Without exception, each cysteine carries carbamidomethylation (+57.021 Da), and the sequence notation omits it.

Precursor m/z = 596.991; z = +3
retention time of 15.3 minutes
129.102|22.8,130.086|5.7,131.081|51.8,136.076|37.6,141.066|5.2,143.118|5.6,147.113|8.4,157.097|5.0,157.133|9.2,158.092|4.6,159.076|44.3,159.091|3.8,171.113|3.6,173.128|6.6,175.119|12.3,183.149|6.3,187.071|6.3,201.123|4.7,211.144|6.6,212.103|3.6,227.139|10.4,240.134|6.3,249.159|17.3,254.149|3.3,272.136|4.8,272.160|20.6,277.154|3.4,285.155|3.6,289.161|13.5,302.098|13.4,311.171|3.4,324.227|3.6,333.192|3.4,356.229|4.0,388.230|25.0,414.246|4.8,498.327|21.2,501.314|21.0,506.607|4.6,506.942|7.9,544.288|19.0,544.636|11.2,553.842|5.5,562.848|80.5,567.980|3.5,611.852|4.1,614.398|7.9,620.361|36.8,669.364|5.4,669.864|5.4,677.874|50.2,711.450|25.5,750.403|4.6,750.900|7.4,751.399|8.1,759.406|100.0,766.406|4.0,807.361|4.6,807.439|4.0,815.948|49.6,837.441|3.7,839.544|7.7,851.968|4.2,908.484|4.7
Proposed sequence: SALYDDERKPLIVGGR (0.99)
Formula: C78H129N23O25; Matched intensity: 84%; Bond coverage: 14 of 15; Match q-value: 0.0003; Observed mass: 1787.951 Da; Order not shown by the fragments: none
Assignments:
VG-CO internal: 129.102
a2: 131.081
Y immonium: 136.076
b2-H2O: 141.066
VG internal: 157.097
y1-NH3: 158.092
b2: 159.076
y1: 175.119
PL-CO internal: 183.149
PL internal: 211.144
LY-CO internal: 249.159
b3-H2O: 254.149
y3-NH3: 272.136
b3: 272.160
LY internal: 277.154
y3: 289.161
PLI internal: 324.227
y7^2+: 356.229
y4: 388.230
ERK internal: 414.246
y9^2+: 498.327
y5: 501.314
y13^3+: 506.607
y13^3+ iso1: 506.942
y10-H2O^2+: 553.842
y10^2+: 562.848
y15^3+: 567.980
y11-NH3^2+: 611.852
y6: 614.398
y11^2+: 620.361
y12-NH3^2+: 669.364
y12-NH3^2+ iso1: 669.864
y12^2+: 677.874
y7: 711.450
y13-H2O^2+: 750.403
b13^2+: 750.900
b13^2+ iso1: 751.399
y13^2+: 759.406
y14-NH3^2+: 807.439
y14^2+: 815.948
y8: 839.544

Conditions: Proteolysis was carried out with trypsin. Data were collected with HCD fragmentation on Q Exactive.